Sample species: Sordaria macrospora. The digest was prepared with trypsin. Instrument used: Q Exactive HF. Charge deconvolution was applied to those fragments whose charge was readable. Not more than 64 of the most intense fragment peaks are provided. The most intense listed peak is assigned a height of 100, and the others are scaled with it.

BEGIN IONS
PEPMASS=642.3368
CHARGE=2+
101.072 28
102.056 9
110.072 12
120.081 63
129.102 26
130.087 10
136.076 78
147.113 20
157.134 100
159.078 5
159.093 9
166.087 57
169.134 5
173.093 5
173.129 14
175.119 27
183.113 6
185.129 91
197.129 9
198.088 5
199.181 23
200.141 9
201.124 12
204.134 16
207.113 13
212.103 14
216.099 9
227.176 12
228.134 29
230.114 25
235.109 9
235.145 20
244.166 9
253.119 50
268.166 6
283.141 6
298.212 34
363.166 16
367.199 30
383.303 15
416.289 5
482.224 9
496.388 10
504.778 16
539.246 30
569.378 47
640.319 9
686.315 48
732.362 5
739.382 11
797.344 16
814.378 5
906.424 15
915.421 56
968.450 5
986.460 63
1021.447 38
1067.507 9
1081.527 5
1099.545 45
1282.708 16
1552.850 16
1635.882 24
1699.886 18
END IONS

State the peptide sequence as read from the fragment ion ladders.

For the precursor at m/z 642.3368 in charge state 2+, the neutral mass is 1282.659 Da.

Beginning at water plus a proton (19.018), read the y ions from the C-terminus:
y1 147.113: +128.095 = K
y2 204.134: +57.021 = G
y3 367.199: +163.065 = Y
y4 482.224: +115.025 = D
y5 539.246: +57.022 = G
y6 686.315: +147.069 = F
y7 814.378: +128.063 = Q
y8 915.421: +101.043 = T
y9 986.460: +71.039 = A
y10 1099.545: +113.085 = L/I
From: last y ion; to: whole peptide (MH+); difference: 184.12 = a gap consistent with A + L/I

From a start of one proton (1.007), the b ions read from the N-terminal end:
b2 185.129: +184.122 = a gap consistent with A + L/I
b3 298.212: +113.083 = L/I

Combined: [184.122 Da]LATQFGDYGK. These steps give only the mass of each gap. Any L could be I.

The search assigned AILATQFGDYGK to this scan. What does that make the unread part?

The gap of 184.122 is AI, calculated 184.121.
Its calculated mass is 1282.656 Da, and the precursor gives 1282.659.

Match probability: 99%
Fragment ions:
| m/z | ion |
|---|---|
| 101.072 | imm(Q) |
| 120.081 | imm(F) |
| 129.102 | y_1-H2O |
| 130.087 | y_1-NH3 |
| 136.076 | imm(Y) |
| 147.113 | y_1 |
| 157.134 | a_2 |
| 173.093 | int AT |
| 185.129 | b_2 |
| 199.181 | int IL-CO |
| 204.134 | y_2 |
| 212.103 | int TQ-H2O |
| 227.176 | int IL |
| 230.114 | int TQ |
| 298.212 | b_3 |
| 367.199 | y_3 |
| 482.224 | y_4 |
| 539.246 | y_5 |
| 686.315 | y_6 |
| 797.344 | y_7-NH3 |
| 814.378 | y_7 |
| 915.421 | y_8 |
| 968.450 | y_9-H2O |
| 986.460 | y_9 |
| 1081.527 | y_10-H2O |
| 1099.545 | y_10 |